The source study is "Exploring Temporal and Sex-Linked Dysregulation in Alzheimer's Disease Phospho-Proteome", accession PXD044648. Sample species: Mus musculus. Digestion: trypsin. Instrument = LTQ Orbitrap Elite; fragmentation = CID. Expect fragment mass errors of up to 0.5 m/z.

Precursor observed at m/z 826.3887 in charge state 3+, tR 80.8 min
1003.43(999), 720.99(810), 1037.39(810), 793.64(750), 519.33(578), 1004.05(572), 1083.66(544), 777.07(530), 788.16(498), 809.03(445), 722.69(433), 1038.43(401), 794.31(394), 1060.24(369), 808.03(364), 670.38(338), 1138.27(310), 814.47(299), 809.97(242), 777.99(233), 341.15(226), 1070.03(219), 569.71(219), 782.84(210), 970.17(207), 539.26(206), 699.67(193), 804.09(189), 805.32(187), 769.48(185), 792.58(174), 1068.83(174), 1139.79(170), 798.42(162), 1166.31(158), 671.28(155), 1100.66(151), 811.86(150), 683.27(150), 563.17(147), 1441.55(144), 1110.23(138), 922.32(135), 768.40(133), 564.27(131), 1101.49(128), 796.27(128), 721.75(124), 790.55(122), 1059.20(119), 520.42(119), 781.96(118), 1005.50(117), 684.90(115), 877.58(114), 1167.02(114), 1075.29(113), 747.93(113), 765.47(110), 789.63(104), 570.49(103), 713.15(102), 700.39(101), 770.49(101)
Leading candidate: LQVPTPEEMSNLTPESS(ph)PELAK (prob. 75%) / LQVPTPEEMSNLTPES(ph)SPELAK (prob. 15%)
The peaks do not settle the modification site.
Observed mass: 2476.144 Da
Ion assignments (best match): 1037.39 is y9 | 519.33 is y9 2+ | 1138.27 is y10 +T | 569.71 is y10 2+ | 683.27 is y12 2+ +NL | 792.58 is y14 2+ +MS | 970.17 is y17 2+ +PEE | 1068.83 is y19 2+ +PT | 341.15 is b3 +LQV | 539.26 is b5 +PT | 765.47 is b7 +PE | 670.38 is b12 2+ | 720.99 is b13 2+ +T | 769.48 is b14 2+ +P | 877.58 is b16 2+ +ES | 1166.31 is b21 2+ | 922.32 is y8-H2O | 808.03 is y15-H3PO4 2+ | 793.64 is p-H3PO4 3+ | 1038.43 is y9 iso1